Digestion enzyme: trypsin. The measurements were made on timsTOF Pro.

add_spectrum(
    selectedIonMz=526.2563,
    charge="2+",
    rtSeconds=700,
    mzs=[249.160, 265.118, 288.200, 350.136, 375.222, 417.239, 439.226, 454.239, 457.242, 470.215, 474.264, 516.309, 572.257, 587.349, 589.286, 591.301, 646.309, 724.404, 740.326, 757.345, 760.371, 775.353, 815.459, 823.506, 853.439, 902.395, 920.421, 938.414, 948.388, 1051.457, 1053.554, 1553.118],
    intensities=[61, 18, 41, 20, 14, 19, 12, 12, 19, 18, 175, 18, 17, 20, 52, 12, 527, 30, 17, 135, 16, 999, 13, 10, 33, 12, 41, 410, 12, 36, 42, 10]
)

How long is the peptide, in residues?
A total of 9 residues.

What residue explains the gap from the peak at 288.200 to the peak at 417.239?
The spacing of 129.039 matches glutamate (E), whose residue mass is 129.043.

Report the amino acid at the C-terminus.
R, that is, arginine.

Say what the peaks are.
y2 +LR = 288.200, y3 +E = 417.239, y4 +G = 474.264, y5 +D = 589.286, y6 +G = 646.309, y7 +E = 775.353, y8 +Y = 938.414, y4-NH3 = 457.242, y5-NH3 = 572.257, y7-H2O = 757.345, y8-H2O = 920.421, a2 = 249.160

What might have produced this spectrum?
LYEGDGELR
Estimated probability: 99%
Other contenders: none

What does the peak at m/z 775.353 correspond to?
The peak at m/z 775.353 is assigned to y7, which represents the last 7 residues (EGDGELR), charge 1+.

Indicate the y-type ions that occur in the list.
y2, y3, y4, y5, y6, y7 and y8.

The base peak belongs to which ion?
What appears at m/z 775.353 is y7, namely the last 7 residues (EGDGELR), charge 1+.

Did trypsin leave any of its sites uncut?
It has none.